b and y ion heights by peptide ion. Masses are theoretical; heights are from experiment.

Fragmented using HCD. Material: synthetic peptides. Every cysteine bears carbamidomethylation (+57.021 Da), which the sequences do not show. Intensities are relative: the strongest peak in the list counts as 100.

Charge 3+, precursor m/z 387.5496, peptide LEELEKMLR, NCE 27
175.119	31	y1
243.134	36	b2
274.173	6	y4++
288.203	25	y2
338.694	4	y5++
372.177	13	b3
395.236	35	y6++
419.243	50	y3
459.758	44	y7++
485.261	2	b4
524.279	100	y8++
547.338	45	y4
614.303	2	b5
676.381	44	y5
789.465	27	y6

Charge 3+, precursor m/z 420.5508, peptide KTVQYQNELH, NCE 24
156.077	62	y1
229.142	11	b4++
230.150	5	b2
256.627	4	y4++
269.161	23	y2
310.674	3	b5++
320.656	6	y5++
329.218	25	b3
398.203	13	y3
402.188	13	y6++
457.277	78	b4
512.246	100	y4
620.340	35	b5
640.305	18	y5
748.399	6	b6
803.368	11	y6

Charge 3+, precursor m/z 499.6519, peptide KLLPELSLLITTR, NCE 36
175.119	30	y1
276.167	11	y2
355.270	16	b3
377.214	50	y3
490.298	100	y4
581.366	24	b5
603.382	75	y5
694.450	11	b6
716.466	14	y6
781.482	22	b7
803.499	15	y7
894.566	18	b8

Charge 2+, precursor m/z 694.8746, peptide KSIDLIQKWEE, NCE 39
148.060	51	y1
216.134	59	b2
277.103	10	y2
329.218	54	b3
444.245	92	b4
463.182	30	y3
556.827	6	b9++
557.329	99	b5
591.277	100	y4
670.413	71	b6
719.336	17	y5
798.472	55	b7
926.567	23	b8

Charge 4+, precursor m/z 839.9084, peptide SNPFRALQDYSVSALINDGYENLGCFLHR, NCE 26
175.119	10	y1
202.082	28	b2
299.135	1	b3
312.178	11	y2
395.195	1	y6++
425.262	4	y3
451.737	1	y7++
457.746	4	b8++
508.758	2	y8++
515.259	11	b9++
569.935	2	y14+++
572.330	5	y4
596.791	16	b10++
602.305	5	b5
607.630	2	y15+++
631.309	41	y16+++
640.307	26	b11++
654.811	2	y10++
660.320	3	y17+++
673.342	4	b6
683.322	15	y11++
689.841	6	b12++
693.342	3	y18+++
732.361	4	y5
733.357	14	b13++
740.836	12	y12++
768.876	5	b14++
786.426	10	b7
789.382	19	y6
797.857	56	y13++
825.418	6	b15++
854.399	81	y14++
881.960	1	b16++
902.466	7	y7
910.941	56	y15++
914.484	10	b8
938.981	2	b17++
946.460	41	y16++
989.976	100	y17++
1016.509	6	y8
1020.166	1	y26+++
1029.511	16	b9
1039.510	21	y18++
1052.517	21	y27+++
1061.505	2	b28+++
1083.026	20	y19++
1145.552	6	y9
1164.557	3	y20++
1192.575	8	b10
1222.071	4	y21++
1279.607	9	b11
1308.615	1	y10
1365.637	5	y11
1378.675	4	b12
1480.664	2	y12
1536.744	2	b14
1594.707	4	y13

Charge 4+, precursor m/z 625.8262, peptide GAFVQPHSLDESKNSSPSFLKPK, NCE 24
129.066	20	b2
147.113	1	y1
244.166	8	y2
276.134	30	b3
316.710	2	y5++
372.261	2	y3
375.203	20	b4
408.753	10	y7++
440.582	2	y12+++
485.345	3	y4
503.261	6	b5
552.806	1	y10++
623.631	3	b18+++
632.413	3	y5
634.330	11	y17+++
634.799	2	b12++
660.370	5	y12++
666.681	69	y18+++
709.367	27	y19+++
719.445	2	y6
724.891	3	y13++
737.373	2	b7
742.390	72	y20+++
782.404	5	y14++
785.397	5	b22+++
791.413	100	y21+++
816.498	9	y7
838.946	1	y15++
842.900	3	b16++
882.462	4	y16++
990.562	3	y9
999.518	19	y18++
1104.605	1	y10

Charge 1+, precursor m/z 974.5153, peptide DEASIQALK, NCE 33
147.113	20	y1
245.077	60	b2
260.197	24	y2
316.114	69	b3
331.234	55	y3
403.146	100	b4
459.293	81	y4
516.230	22	b5
572.377	26	y5
644.289	23	b6
659.409	21	y6
715.326	60	b7
730.446	22	y7
828.410	5	b8
859.488	16	y8

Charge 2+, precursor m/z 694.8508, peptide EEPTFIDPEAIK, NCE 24
147.113	2	y1
259.092	6	b2
260.197	1	y2
331.234	1	y3
356.145	1	b3
393.224	1	y7++
457.193	1	b4
460.277	1	y4
466.758	1	y8++
517.282	1	y9++
557.329	11	y5
565.808	100	y10++
604.261	1	b5
630.330	1	y11++
672.356	13	y6
717.345	1	b6
785.440	12	y7
832.372	1	b7
932.509	9	y8
1033.556	4	y9
1129.505	1	b10
1130.609	9	y10
1242.589	1	b11

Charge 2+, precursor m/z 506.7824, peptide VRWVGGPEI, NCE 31
132.102	27	y1
256.177	8	b2
328.187	3	b6++
358.197	10	y3
376.714	4	b7++
415.219	3	y4
442.256	4	b3
472.240	2	y5
541.325	19	b4
598.346	15	b5
655.367	100	b6
752.420	2	b7
881.463	64	b8

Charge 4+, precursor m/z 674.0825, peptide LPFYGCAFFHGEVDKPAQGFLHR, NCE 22
175.119	2	y1
211.144	10	b2
358.213	4	b3
463.254	5	y8++
521.276	2	b4
527.301	2	y9++
530.943	4	y14+++
620.784	3	b10++
628.988	1	y16+++
629.352	2	y5
634.349	1	y11++
646.307	100	b17+++
725.018	20	y19+++
727.381	10	y13++
757.410	2	y6
779.372	16	y20+++
795.910	3	y14++
828.395	28	y21+++
840.404	3	b22+++
860.746	5	y22+++
869.445	1	y15++

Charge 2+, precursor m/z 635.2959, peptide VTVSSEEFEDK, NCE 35
147.113	37	y1
201.123	90	b2
262.140	28	y2
391.182	23	y3
538.251	41	y4
667.293	25	y5
796.336	14	y6
883.368	41	y7
970.400	100	y8
1069.468	51	y9
1170.516	21	y10

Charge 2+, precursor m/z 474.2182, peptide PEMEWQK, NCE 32
147.113	36	y1
227.103	100	b2
275.171	32	y2
358.143	26	b3
461.251	58	y3
487.186	51	b4
590.293	25	y4
673.265	16	b5
721.334	97	y5
801.324	5	b6
850.376	97	y6